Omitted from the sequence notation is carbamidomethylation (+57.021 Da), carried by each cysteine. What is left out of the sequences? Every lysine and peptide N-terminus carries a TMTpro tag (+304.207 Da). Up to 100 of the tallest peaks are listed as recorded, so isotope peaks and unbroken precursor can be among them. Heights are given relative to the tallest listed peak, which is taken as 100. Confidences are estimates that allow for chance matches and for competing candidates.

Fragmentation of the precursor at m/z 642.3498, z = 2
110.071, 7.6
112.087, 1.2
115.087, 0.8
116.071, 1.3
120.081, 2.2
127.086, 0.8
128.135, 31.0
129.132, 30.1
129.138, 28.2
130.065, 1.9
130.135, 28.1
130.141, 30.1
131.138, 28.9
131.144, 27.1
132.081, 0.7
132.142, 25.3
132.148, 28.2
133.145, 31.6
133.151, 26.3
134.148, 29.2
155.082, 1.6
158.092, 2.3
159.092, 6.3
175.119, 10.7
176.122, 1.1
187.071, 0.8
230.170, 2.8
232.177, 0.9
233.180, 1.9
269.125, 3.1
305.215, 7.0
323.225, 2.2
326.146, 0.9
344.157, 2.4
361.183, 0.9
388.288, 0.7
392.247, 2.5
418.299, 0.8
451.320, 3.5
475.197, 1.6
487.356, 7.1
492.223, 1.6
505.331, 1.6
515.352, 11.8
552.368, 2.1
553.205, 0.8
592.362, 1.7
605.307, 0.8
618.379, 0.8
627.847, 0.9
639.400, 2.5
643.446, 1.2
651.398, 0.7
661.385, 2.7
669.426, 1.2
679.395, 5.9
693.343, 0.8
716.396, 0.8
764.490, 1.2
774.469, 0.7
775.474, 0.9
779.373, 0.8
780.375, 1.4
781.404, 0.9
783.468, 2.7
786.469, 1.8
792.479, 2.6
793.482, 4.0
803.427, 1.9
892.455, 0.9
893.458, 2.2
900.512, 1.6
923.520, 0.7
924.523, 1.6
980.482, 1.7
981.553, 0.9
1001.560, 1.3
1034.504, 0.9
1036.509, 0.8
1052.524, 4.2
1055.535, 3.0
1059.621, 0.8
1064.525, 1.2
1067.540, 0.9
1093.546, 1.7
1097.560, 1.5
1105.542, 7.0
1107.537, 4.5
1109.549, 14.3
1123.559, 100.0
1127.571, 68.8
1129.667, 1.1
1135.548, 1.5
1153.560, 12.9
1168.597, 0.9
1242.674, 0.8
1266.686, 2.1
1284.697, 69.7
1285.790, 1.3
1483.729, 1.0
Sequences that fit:
- SLSSLMGER (90%)
PTMs: only the fixed ones
Monoisotopic mass: 1282.6876 Da
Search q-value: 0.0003
Precursor neutral mass: 1282.685 Da
Order taken from the database: G7-E8
Ions assigned: 175.119 y1, 361.183 y3, 492.223 y4, 605.307 y5, 779.373 y7, 892.455 y8, 392.247 b1, 505.331 b2, 592.362 b3, 679.395 b4, 792.479 b5, 923.520 b6, 158.092 y1-NH3, 344.157 y3-NH3, 475.197 y4-NH3, 661.385 b4-H2O, 774.469 b5-H2O, 651.398 a4, 112.087 imm. R-NH3, 305.215 whole tag, 128.135 tag reporter, 129.132 tag reporter, 129.138 tag reporter, 130.135 tag reporter, 130.141 tag reporter, 131.138 tag reporter, 131.144 tag reporter, 132.142 tag reporter, 132.148 tag reporter, 133.145 tag reporter, 133.151 tag reporter, 134.148 tag reporter, 176.122 y1 M+1

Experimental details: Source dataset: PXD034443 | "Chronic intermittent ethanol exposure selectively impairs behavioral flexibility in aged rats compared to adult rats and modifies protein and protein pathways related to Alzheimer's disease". The sample originates from Rattus norvegicus. Sample conditions: material: hippocampus; time: aged (70 weeks old at start); tmt mix: ethanol gavage and water gavage rats; fraction: 8. Digestion was done with trypsin. For these measurements the instrument was Q Exactive HF.